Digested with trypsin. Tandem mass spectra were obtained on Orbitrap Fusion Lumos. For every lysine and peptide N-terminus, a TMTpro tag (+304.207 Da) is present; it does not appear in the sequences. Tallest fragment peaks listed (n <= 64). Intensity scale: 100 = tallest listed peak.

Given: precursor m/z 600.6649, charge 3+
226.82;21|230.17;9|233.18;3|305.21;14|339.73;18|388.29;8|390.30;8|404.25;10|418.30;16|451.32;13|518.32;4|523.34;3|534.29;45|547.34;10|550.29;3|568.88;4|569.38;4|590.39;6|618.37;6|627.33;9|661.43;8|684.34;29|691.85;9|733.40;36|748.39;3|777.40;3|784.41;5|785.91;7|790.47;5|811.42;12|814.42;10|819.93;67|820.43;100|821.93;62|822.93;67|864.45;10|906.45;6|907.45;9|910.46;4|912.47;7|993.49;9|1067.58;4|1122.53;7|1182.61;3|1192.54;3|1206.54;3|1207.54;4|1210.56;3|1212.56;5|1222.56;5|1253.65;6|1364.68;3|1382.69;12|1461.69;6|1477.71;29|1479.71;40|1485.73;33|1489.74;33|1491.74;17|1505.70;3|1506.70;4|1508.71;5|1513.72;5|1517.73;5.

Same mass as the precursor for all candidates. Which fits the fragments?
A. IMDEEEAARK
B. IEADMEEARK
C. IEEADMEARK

Best fit: B
b and y ions matched in the spectrum: 6 for A, 17 for B and 11 for C.

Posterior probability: 0.99
What each peak is:
* 451.32 = y1
* 339.73 = y3^2+
* 404.25 = y4^2+
* 1067.58 = y6
* 534.29 = y6^2+
* 1182.61 = y7
* 1253.65 = y8
* 627.33 = y8^2+
* 1382.69 = y9
* 691.85 = y9^2+
* 418.30 = b1
* 547.34 = b2
* 618.37 = b3
* 733.40 = b4
* 864.45 = b5
* 993.49 = b6
* 1122.53 = b7
* 661.43 = y3-17
* 790.47 = y4-17
* 1364.68 = y9-18
* 390.30 = a1
* 305.21 = intact tag